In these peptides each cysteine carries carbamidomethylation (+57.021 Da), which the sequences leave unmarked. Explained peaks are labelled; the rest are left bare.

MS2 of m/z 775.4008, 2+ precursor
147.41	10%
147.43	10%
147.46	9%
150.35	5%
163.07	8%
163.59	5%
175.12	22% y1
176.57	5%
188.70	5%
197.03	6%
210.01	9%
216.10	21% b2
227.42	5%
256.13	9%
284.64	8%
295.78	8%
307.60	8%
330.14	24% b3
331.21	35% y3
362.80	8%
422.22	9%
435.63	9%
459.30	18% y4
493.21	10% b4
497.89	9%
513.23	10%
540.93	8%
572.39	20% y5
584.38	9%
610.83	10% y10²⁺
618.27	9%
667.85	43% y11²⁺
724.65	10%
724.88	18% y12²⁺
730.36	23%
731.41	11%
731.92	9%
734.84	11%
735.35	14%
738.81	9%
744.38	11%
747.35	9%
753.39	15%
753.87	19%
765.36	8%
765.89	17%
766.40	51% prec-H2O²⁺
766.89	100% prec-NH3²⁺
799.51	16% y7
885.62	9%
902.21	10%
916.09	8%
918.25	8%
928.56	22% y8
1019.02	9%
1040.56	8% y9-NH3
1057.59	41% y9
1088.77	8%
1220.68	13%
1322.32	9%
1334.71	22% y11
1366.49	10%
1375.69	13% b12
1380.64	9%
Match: TNNYEENILKGVR
Estimated confidence: confident, 99%
Could also be: none found
Intensity explained: 53%; Order taken from the database: N7-I8, G11-V12

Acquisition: Recorded for this sample: run type: standard. Peptide fragmentation: HCD. No biological sample was used; the peptides were synthesised.